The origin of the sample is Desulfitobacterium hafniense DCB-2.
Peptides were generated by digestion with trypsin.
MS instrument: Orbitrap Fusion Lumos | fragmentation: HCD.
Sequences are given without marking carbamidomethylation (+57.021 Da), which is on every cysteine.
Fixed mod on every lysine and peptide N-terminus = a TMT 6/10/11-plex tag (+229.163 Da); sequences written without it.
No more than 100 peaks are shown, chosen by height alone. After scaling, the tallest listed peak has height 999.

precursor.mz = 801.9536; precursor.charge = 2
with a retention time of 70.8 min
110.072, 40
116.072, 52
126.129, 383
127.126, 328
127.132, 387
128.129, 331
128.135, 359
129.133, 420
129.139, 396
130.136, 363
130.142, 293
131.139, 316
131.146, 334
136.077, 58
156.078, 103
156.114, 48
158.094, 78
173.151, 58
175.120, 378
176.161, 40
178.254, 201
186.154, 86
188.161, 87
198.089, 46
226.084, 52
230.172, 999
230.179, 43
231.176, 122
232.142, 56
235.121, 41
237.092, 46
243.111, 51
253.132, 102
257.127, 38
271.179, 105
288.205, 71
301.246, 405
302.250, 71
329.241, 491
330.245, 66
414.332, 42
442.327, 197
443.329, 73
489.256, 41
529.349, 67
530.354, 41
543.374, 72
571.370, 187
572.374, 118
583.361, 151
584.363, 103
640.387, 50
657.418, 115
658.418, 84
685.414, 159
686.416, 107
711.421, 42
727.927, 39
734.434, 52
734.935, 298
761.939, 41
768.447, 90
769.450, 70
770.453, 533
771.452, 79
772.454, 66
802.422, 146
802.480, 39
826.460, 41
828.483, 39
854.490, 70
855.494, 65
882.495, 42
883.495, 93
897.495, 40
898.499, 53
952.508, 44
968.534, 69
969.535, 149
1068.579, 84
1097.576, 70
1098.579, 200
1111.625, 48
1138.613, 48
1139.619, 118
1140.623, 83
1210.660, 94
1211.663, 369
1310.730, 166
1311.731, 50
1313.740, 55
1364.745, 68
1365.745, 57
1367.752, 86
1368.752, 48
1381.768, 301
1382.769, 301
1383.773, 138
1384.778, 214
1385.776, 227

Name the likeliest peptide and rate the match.
VIENM(ox)NQGAIIR (very high)

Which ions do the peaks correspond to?
126.129 (tag reporter) | 127.126 (tag reporter) | 127.132 (tag reporter) | 128.129 (tag reporter) | 128.135 (tag reporter) | 129.133 (tag reporter) | 129.139 (tag reporter) | 130.136 (tag reporter) | 130.142 (tag reporter) | 131.139 (tag reporter) | 131.146 (tag reporter) | 158.094 (y1-17) | 175.120 (y1) | 230.172 (whole tag) | 231.176 (whole tag isotope) | 257.127 (internal-QGA) | 271.179 (y2-17) | 288.205 (y2) | 301.246 (a1) | 302.250 (a1 isotope) | 329.241 (b1) | 330.245 (b1 isotope) | 414.332 (a2) | 442.327 (b2) | 443.329 (b2 isotope) | 529.349 (y5) | 530.354 (y5 isotope) | 543.374 (a3) | 571.370 (b3) | 572.374 (b3 isotope) | 640.387 (y6-17) | 657.418 (a4) | 658.418 (a4 isotope) | 685.414 (b4) | 686.416 (b4 isotope) | 768.447 (b5-64) | 769.450 (b5-64 isotope) | 854.490 (y8-64) | 855.494 (y8-64 isotope) | 882.495 (b6-64) | 968.534 (y9-64) | 1097.576 (y10-64) | 1138.613 (b9-64) | 1210.660 (y11-64)

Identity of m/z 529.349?
The peak at m/z 529.349 is y5: the last 5 residues (GAIIR), charge 1+.

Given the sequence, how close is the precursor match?
Error in ppm: +10.2 (calculated m/z 801.9454).

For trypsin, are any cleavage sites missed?
Count: 0.